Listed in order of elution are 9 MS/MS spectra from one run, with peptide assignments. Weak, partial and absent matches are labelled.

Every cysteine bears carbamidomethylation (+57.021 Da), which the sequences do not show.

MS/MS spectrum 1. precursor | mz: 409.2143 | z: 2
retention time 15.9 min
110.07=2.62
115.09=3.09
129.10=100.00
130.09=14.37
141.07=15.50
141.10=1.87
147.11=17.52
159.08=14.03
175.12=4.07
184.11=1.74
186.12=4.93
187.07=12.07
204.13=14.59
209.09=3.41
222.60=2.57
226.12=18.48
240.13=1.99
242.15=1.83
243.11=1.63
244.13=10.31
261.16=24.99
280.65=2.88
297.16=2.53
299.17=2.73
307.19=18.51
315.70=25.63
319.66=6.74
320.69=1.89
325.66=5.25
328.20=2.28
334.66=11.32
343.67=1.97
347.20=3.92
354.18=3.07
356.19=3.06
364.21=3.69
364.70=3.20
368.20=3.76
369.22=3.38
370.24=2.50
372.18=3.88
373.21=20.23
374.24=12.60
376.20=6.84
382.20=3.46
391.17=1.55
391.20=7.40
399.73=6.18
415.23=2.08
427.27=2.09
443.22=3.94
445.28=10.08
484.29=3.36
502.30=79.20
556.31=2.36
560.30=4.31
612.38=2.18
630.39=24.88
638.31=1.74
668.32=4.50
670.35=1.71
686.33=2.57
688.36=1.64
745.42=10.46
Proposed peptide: unidentified

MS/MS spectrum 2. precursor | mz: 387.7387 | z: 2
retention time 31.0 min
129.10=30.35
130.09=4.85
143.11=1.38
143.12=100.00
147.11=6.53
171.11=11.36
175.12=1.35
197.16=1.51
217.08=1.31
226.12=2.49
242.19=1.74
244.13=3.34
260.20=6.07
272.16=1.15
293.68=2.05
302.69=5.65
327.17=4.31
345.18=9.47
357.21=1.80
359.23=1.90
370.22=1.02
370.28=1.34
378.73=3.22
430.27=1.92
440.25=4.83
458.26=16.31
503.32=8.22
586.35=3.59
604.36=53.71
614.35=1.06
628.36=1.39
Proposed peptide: unidentified

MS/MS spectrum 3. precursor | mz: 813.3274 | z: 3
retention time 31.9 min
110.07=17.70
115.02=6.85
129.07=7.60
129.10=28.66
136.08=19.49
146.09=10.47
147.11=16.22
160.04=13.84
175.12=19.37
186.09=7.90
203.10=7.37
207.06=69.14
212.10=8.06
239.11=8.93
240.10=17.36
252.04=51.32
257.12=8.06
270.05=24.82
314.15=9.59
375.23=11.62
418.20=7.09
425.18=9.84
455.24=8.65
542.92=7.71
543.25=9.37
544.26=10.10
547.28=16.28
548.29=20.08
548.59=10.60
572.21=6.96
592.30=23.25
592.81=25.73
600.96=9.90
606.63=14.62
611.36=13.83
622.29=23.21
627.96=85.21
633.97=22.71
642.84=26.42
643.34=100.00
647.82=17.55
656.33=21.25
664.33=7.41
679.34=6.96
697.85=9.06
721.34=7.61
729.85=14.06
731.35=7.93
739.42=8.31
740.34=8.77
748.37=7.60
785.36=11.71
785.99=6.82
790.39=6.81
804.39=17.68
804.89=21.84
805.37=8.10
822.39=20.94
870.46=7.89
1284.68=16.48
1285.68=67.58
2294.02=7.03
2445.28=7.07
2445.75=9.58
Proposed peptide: not identified

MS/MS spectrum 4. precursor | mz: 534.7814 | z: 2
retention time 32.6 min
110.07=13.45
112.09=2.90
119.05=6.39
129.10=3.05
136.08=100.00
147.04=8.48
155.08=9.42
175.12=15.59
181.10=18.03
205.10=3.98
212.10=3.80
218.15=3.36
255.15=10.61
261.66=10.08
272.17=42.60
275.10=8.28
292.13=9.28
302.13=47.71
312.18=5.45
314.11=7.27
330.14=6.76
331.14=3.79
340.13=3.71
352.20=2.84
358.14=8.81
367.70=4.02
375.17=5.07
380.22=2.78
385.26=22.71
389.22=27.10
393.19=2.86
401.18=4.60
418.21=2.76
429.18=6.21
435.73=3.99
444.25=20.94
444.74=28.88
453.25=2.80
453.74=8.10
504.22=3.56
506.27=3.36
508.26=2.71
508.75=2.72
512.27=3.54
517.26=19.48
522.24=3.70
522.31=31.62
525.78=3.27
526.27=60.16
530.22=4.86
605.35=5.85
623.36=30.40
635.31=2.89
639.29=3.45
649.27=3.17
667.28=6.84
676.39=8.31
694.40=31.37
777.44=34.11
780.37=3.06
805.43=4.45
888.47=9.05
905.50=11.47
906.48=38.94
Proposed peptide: no peptide assigned

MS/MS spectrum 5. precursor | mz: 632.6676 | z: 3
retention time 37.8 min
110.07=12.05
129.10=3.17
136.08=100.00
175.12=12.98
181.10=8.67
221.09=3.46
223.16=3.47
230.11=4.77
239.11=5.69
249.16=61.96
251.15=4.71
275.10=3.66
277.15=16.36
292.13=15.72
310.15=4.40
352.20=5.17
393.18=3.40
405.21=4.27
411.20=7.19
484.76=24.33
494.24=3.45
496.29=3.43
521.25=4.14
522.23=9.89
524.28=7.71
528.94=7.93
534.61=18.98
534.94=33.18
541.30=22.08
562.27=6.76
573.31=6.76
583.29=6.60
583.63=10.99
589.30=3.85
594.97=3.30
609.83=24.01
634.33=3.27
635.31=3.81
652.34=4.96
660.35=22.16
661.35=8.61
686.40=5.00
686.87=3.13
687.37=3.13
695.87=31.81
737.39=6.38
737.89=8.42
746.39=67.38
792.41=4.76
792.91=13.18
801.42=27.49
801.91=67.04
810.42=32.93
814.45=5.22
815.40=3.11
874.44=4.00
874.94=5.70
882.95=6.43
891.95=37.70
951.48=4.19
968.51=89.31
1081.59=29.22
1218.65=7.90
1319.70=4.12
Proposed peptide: unidentified

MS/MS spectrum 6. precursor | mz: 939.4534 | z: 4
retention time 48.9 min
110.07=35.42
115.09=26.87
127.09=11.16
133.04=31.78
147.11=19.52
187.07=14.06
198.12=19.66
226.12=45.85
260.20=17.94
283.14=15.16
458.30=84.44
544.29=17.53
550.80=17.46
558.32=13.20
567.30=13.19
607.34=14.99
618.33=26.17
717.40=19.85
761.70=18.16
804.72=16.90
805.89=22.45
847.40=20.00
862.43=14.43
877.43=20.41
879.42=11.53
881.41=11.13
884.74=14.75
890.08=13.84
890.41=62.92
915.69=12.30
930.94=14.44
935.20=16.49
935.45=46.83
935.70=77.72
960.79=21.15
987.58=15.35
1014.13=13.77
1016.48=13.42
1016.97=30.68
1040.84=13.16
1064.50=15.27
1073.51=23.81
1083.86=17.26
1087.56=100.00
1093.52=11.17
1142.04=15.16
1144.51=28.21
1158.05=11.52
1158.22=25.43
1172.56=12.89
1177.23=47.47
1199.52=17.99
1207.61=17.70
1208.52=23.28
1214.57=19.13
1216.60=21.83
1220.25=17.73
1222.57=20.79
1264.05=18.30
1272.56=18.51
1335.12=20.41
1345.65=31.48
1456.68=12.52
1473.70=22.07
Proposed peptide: PQGPQQRPPLLQQCCNELHQEEPLCVCPTLK
Certainty: 90%
Chemical formula: C158H256N48O50S4
Theoretical neutral mass: 3753.7848 Da
Intensity explained: 57%
Backbone bonds with an ion: 14 of 30
Stretches of unproven order: P1-Q2, P4-E17, P23-L24, P28-T29
Labelled peaks: 1087.56 y_9; 458.30 y_4; 935.70 precursor-NH3++++ M+2; 1177.23 y_29+++; 935.45 precursor-NH3++++ M+1; 226.12 b_2; 110.07 imm H; 133.04 imm C(cam); 1345.65 y_11; 1016.97 b_17++ M+1; 618.33 y_5; 1158.22 y_28+++; 805.89 y_13++; 1473.70 y_12; 1216.60 y_10; 877.43 y_7; 717.40 y_6; 198.12 a_2; 147.11 y_1; 1199.52 y_19-NH3++; 260.20 y_2; 544.29 y_9++; 935.20 precursor-NH3++++; 283.14 b_3; 862.43 y_14++; 890.08 b_22+++; 1016.48 b_17++; 1456.68 y_12-NH3

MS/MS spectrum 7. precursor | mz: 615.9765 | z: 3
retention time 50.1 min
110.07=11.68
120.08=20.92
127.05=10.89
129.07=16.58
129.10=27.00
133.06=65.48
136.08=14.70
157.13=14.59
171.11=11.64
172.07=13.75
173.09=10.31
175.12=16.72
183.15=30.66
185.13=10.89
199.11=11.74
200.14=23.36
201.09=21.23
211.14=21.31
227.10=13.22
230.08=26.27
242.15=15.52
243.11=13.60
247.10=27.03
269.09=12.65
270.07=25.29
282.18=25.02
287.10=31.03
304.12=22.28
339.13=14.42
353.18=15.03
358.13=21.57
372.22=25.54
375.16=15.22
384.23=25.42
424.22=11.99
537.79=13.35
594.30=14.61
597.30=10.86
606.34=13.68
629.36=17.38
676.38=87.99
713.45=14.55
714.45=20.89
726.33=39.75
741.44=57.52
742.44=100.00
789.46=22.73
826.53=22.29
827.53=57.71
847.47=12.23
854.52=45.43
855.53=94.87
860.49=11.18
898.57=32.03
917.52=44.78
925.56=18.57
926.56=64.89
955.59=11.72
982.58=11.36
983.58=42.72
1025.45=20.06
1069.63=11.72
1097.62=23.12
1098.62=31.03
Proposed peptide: unassigned

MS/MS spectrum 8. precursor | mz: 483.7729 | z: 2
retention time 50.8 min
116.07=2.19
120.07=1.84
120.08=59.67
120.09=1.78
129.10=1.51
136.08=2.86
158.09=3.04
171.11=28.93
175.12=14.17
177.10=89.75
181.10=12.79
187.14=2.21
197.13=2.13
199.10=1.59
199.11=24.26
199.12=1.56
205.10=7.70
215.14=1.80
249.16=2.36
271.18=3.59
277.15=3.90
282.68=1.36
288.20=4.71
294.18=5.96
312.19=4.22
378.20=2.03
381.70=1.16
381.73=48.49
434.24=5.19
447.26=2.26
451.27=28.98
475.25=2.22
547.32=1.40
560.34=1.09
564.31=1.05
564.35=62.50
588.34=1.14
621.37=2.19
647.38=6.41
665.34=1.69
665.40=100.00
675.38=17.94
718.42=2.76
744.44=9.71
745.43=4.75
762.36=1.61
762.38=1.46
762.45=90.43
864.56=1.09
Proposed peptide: GFPTIYLR
Certainty: 98%
Chemical formula: C47H71N11O11
Theoretical neutral mass: 965.5335 Da
Intensity explained: 93%
Backbone bonds with an ion: 6 of 7
Stretches of unproven order: G1-F2
Labelled peaks: 665.40 y_5; 762.45 y_6; 177.10 a_2; 564.35 y_4; 120.08 imm F; 381.73 y_6++; 451.27 y_3; 171.11 int PT-CO; 199.11 int PT; 175.12 y_1; 181.10 int PT-H2O; 744.44 y_6-H2O; 205.10 b_2; 647.38 y_5-H2O; 294.18 int PTI-H2O; 434.24 y_3-NH3; 288.20 y_2; 312.19 int PTI; 277.15 int IY; 271.18 y_2-NH3; 158.09 y_1-NH3; 136.08 imm Y; 249.16 int IY-CO; 475.25 int PTIY; 187.14 int TI-CO; 197.13 int TI-H2O; 378.20 int TIY; 215.14 int TI; 547.32 y_4-NH3; 282.68 y_4++; 588.34 int PTIYL

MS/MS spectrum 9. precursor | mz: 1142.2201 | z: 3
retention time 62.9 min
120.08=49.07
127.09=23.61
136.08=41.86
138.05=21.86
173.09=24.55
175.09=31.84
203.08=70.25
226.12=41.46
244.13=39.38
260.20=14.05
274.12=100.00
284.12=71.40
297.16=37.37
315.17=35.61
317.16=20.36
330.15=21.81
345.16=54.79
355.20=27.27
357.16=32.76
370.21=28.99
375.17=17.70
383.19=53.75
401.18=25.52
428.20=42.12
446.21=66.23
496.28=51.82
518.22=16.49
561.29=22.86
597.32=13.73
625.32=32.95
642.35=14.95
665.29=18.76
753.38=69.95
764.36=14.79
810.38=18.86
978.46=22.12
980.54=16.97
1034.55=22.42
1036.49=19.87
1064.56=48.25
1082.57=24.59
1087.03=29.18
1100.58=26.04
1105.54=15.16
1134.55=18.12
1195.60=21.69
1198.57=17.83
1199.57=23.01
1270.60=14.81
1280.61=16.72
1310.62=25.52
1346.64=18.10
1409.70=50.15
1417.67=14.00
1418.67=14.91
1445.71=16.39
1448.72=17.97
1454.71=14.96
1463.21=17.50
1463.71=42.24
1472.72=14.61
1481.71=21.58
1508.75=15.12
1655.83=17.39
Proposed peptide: unidentified

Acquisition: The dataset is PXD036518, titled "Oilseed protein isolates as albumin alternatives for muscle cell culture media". Alkaline extraction (pH 12.5), acid precipitation (pH 4.5), resolubilization at pH 7.2, 3 kDa ultrafiltration; DTT/IAA, S-trap trypsin digestion; nanoLC C18 100-min gradient, Orbitrap Exploris 480 DDA. Experimental condition: organism: Brassica napus; material: rapeseed protein isolate; extract: alkaline extraction, acid precipitation, soluble at pH 7.2, ultrafiltration 3 kDa. The enzyme used for digestion was trypsin. Tandem mass spectra were obtained on Orbitrap Exploris 480 by means of HCD fragmentation.